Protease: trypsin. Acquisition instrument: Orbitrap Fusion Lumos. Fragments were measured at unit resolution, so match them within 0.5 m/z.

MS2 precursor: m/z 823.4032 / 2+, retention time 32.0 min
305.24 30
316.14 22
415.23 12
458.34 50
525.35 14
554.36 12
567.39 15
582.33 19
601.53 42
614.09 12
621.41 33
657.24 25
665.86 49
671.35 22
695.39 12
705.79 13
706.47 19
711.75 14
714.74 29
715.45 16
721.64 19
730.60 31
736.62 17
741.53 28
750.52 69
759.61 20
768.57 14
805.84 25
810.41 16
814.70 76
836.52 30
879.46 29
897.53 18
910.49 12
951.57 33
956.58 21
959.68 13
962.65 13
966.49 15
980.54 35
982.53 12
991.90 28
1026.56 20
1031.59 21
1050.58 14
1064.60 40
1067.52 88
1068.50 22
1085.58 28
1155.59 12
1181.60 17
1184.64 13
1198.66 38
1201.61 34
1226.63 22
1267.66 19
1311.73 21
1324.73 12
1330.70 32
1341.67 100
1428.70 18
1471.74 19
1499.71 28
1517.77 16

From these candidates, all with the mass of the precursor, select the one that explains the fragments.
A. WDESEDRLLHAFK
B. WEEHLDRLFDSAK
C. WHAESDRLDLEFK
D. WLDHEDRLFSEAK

B, namely WEEHLDRLFDSAK. Matched b and y ions: 4 for A, 23 for B, 3 for C and 6 for D.

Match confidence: 0.99
Ion assignments:
- y3, 305.24
- y5, 567.39
- y7, 836.52
- y8, 951.57
- y9, 1064.60
- y10, 1201.61
- y10^2, 601.53
- y11, 1330.70
- y11^2, 665.86
- y12^2, 730.60
- b2, 316.14
- b4, 582.33
- b5, 695.39
- b6, 810.41
- b7, 966.49
- b9, 1226.63
- b10, 1341.67
- b10^2, 671.35
- b11, 1428.70
- b12, 1499.71
- b12^2, 750.52
- y10-17, 1184.64
- a4, 554.36
- a12, 1471.74
- p-18^2, 814.70